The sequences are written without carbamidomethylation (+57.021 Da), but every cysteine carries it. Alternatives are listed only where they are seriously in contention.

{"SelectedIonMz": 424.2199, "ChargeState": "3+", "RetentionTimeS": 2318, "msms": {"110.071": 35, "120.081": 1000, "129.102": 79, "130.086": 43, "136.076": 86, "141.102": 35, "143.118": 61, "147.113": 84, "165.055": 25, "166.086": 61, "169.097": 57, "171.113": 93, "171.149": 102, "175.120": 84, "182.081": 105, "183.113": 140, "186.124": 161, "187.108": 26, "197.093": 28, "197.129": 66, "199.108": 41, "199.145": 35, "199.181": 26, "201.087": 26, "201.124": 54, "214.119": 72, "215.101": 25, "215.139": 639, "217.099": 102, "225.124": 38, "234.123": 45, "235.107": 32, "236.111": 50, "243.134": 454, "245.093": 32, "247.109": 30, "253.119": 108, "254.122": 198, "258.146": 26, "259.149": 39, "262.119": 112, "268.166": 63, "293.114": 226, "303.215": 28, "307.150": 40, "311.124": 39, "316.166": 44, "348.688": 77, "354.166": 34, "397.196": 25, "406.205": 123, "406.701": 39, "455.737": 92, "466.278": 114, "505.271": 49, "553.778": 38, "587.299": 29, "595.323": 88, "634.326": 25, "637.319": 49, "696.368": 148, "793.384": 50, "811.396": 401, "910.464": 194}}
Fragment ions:
- y1, 175.12
- y2, 303.22
- y3, 466.28
- y4, 595.32
- y5, 696.37
- y5++, 348.69
- y6, 811.40
- y6++, 406.21
- y7, 910.46
- y7++, 455.74
- y8++, 505.27
- b2, 262.12
- y6-H2O, 793.38
- y6-H2O++, 397.20
- y9-NH3++, 553.78
- b2-NH3, 245.09
- a2, 234.12
- VV-CO internal, 171.15
- NV-CO internal, 186.12
- VD-CO internal, 187.11
- VV internal, 199.15
- NV internal, 214.12
- VD internal, 215.10
- EY internal, 293.11
- F immonium, 120.08
- Y immonium, 136.08
Top hit: FNVVDTEYKR, probability 99%
Formula: C57H87N15O18 | Theoretical neutral mass: 1269.6354 Da | Precursor mass error: +2.0 ppm | Explained intensity: 52% | Bond coverage: 8 of 9 | Source protein: Lysoplasmalogenase isoform X1 (tmem86b, A0AC58IZM4) | Residues: 204-213 | Measured neutral mass: 1269.638 Da | Residues whose order the peaks leave open: F1-N2

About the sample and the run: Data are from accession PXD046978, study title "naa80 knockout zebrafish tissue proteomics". The sample comes from Danio rerio. Digestion: trypsin. Fragment spectra were generated by HCD and measured on Orbitrap Exploris 480.